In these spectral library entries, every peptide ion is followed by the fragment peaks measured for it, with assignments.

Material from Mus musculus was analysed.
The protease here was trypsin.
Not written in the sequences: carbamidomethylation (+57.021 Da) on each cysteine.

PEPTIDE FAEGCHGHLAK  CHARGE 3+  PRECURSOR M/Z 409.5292
• 102.055 3% (immonium E)
• 103.054 3%
• 104.053 2%
• 105.066 2%
• 110.072 14% (immonium H)
• 120.081 100% (immonium F)
• 129.102 30% (y1-H2O)
• 130.065 3%
• 130.086 14% (y1-NH3)
• 133.043 3% (immonium C(cam))
• 136.076 3%
• 147.113 20% (y1)
• 155.081 2%
• 157.134 2%
• 173.092 6% (int AE-CO)
• 175.119 9%
• 183.113 3%
• 185.165 5%
• 191.118 17% (a2)
• 200.139 2% (y2-H2O)
• 201.089 4% (int AE)
• 201.123 19% (y2-NH3)
• 211.107 2%
• 216.098 4%
• 218.150 10% (y2)
• 219.113 6% (b2)
• 226.119 3%
• 246.156 14%
• 251.150 2% (int HL)
• 274.118 3%
• 275.206 3%
• 287.122 2%
• 308.171 3% (int GHL)
• 320.135 2%
• 331.233 3% (y3)
• 331.691 2% (y6++)
• 338.146 3%
• 345.188 2%
• 377.669 5%
• 382.169 2%
• 399.709 4%
• 417.688 3%
• 418.222 3%
• 431.688 2%
• 440.216 7% (y8++)
• 458.235 8%
• 459.237 9%
• 468.287 2% (y4)
• 474.307 2%
• 490.741 4%
• 495.732 8% (y9-H2O++)
• 504.737 4% (y9++)
• 525.316 5% (y5)
• 540.256 11% (y10++)
• 548.262 3%
• 660.229 4%
• 661.356 3%
• 662.382 4%
• 678.242 2%
• 688.403 4%
• 749.276 3%
• 801.484 4%
• 862.359 4%
• 879.421 4% (y8)
How sure: 0.99

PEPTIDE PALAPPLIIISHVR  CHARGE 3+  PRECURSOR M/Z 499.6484
• 110.071 4% (immonium H)
• 120.081 10%
• 129.102 16%
• 130.086 13%
• 136.075 4%
• 141.102 9% (a2)
• 147.113 25%
• 157.097 39%
• 167.081 17%
• 169.097 11% (b2)
• 173.128 5%
• 175.119 9% (y1)
• 183.149 3%
• 185.092 55%
• 185.165 4%
• 199.180 4%
• 201.123 4%
• 211.143 4%
• 214.117 4%
• 242.186 3%
• 244.093 8%
• 260.196 22%
• 280.165 16%
• 282.181 6% (b3)
• 298.176 16%
• 308.198 5%
• 343.161 24%
• 353.219 8% (b4)
• 359.265 11%
• 369.250 4%
• 379.235 3%
• 397.248 7%
• 421.280 4%
• 428.259 3%
• 442.228 8%
• 450.270 8% (b5)
• 456.244 12%
• 488.305 6%
• 511.291 3%
• 525.266 5%
• 527.317 3%
• 543.276 7%
• 555.315 8%
• 572.862 17% (y10++)
• 602.349 26%
• 611.362 20% (y5)
• 622.320 3%
• 623.301 4%
• 624.330 4%
• 640.328 14%
• 642.346 4%
• 660.407 14% (b7)
• 691.363 6%
• 694.423 8%
• 701.418 52%
• 724.446 17% (y6)
• 739.399 7%
• 773.491 4% (b8)
• 814.502 49%
• 837.531 9% (y7)
• 883.525 5%
• 901.534 100%
• 911.516 5%
• 1047.664 5% (y9)
How sure: 0.99

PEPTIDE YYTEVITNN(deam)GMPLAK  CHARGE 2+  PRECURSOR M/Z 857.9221
• 120.081 6%
• 129.102 12% (y1-H2O)
• 130.085 5% (y1-NH3)
• 136.076 89% (immonium Y)
• 147.113 15% (y1)
• 175.118 5%
• 183.148 9% (int PL-CO)
• 185.165 5% (int VI-CO)
• 200.139 14% (y2-H2O)
• 201.123 6% (y2-NH3)
• 203.102 8% (int TE-CO)
• 211.143 9% (int PL)
• 213.086 7% (int TE-H2O)
• 213.159 5% (int VI)
• 218.150 24% (y2)
• 228.134 14%
• 229.118 6% (int EV)
• 231.097 39% (int TE)
• 247.107 6% (int YT-H2O)
• 265.117 8% (int YT)
• 282.180 9% (int PLA)
• 299.138 76% (a2)
• 299.171 8%
• 302.122 4%
• 312.154 6% (int TEV-H2O)
• 327.133 37% (b2)
• 330.166 32% (int TEV)
• 331.233 5% (y3)
• 376.149 11% (int YTE-H2O)
• 394.161 11% (int YTE)
• 404.222 4%
• 410.171 23% (b3-H2O)
• 410.274 5% (y4-H2O)
• 425.235 4%
• 428.185 21% (b3)
• 428.285 100% (y4)
• 465.234 5%
• 493.227 13% (int YTEV)
• 511.220 7%
• 529.228 5% (a4)
• 539.210 21% (b4-H2O)
• 557.223 16% (b4)
• 559.332 10%
• 616.348 42% (y6)
• 628.297 11% (a5)
• 638.280 11% (b5-H2O)
• 656.291 8% (b5)
• 731.374 32% (y7)
• 783.332 4%
• 845.417 22% (y8)
• 929.443 8% (y9-NH3)
• 946.465 56% (y9)
• 1003.487 5%
• 1041.548 4% (y10-H2O)
• 1042.531 7% (y10-NH3)
• 1053.457 5%
• 1059.549 53% (y10)
• 1061.533 5%
• 1150.545 8%
• 1158.616 16% (y11)
• 1287.666 6% (y12)
• 1368.663 5%
• 1388.709 8% (y13)
• 1389.699 10%
How sure: 0.99

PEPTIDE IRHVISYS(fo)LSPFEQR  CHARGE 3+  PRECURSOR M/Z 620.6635
• 110.071 9% (immonium H)
• 112.076 6%
• 120.081 18% (immonium F)
• 129.102 16%
• 136.076 66% (immonium Y)
• 141.102 10%
• 169.097 10%
• 175.119 22% (y1)
• 201.123 9% (int IS)
• 217.133 6%
• 219.149 13%
• 223.108 9%
• 228.134 15%
• 253.662 7% (b4++)
• 270.191 6% (b2)
• 296.207 9%
• 303.177 22% (y2)
• 310.206 6% (b5++)
• 320.124 10%
• 338.674 29% (y5++)
• 341.219 9%
• 344.716 14% (b6-H2O++)
• 353.722 10% (b6++)
• 407.250 17% (b3)
• 429.210 7%
• 432.220 11% (y3)
• 469.763 38%
• 478.324 6% (a4)
• 479.758 9%
• 480.259 16%
• 483.761 12% (b8-H2O++)
• 492.767 7% (b8++)
• 506.320 28% (b4)
• 521.226 12%
• 542.293 14%
• 579.288 27% (y4)
• 591.414 8%
• 636.255 17%
• 659.316 7% (y5-NH3)
• 675.334 6%
• 676.340 100% (y5)
• 688.426 14% (b6-H2O)
• 689.318 13%
• 706.441 9% (b6)
• 749.335 9%
• 763.372 51% (y6)
• 779.419 7%
• 788.410 10%
• 869.499 6% (b7)
• 876.456 14% (y7)
• 889.401 7%
• 901.505 7%
• 907.408 22%
• 938.523 22%
• 958.503 7%
• 959.509 13%
• 966.514 7% (b8-H2O)
• 984.527 8% (b8)
• 991.478 14% (y8)
• 993.520 7%
• 994.512 18%
• 1014.583 7%
• 1069.610 8%
• 1241.572 9% (y10)
How sure: 0.90